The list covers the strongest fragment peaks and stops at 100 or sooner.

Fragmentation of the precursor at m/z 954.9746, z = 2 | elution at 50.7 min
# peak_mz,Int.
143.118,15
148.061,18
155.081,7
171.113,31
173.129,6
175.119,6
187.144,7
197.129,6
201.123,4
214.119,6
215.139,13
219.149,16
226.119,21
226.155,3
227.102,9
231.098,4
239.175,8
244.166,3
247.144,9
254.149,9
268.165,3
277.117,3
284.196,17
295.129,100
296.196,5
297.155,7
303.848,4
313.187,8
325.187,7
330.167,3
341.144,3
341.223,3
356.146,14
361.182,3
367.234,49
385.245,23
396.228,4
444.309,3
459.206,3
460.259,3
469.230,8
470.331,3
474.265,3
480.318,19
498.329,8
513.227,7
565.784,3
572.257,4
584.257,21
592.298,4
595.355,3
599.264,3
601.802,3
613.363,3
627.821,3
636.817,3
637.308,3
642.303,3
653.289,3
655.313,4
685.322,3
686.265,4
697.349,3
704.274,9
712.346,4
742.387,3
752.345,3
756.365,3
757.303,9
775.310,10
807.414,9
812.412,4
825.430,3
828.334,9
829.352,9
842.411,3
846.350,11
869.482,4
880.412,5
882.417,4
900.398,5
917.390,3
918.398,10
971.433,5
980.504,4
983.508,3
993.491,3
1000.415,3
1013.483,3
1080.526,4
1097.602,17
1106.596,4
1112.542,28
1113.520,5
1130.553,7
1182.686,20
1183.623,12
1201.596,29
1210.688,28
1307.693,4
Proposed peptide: AVLTIDETGTEAAAATVFE - 99%
Mods: none
Formula: C83H133N19O32
Calculated mass: 1907.9364 Da
Explained intensity: 49%
Cleavages seen: 8 of 18
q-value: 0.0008
Protein: Alpha-1-antitrypsin 1-2 (Serpina1b, P22599)
Position in protein: 355-373
Protein's organism: Mus musculus
Measured neutral mass: 1907.935 Da
Assignments: 143.118 a2; 148.061 y1; 171.113 b2; 173.129 int(TV-CO); 187.144 int(LT-CO); 197.129 int(LT-H2O); 201.123 int(TV); 214.119 int(AAA); 215.139 int(LT); 219.149 int(VF-CO); 231.098 int(ET); 247.144 int(VF); 277.117 y2-H2O; 284.196 b3; 295.129 y2; 330.167 int(TID); 367.234 b4-H2O; 385.245 b4; 459.206 int(TIDE); 470.331 a5; 480.318 b5-H2O; 498.329 b5; 825.430 b8-H2O; 983.508 b10-H2O; 1112.542 b11-H2O; 1130.553 b11; 1201.596 b12

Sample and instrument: Source organism: Mus musculus. The sample: strain: C57BL/6; material: knee joint cartilage; health: osteoarthritis (anterior cruciate ligament transection). enzyme=trypsin. The mass spectrometer was Q Exactive HF.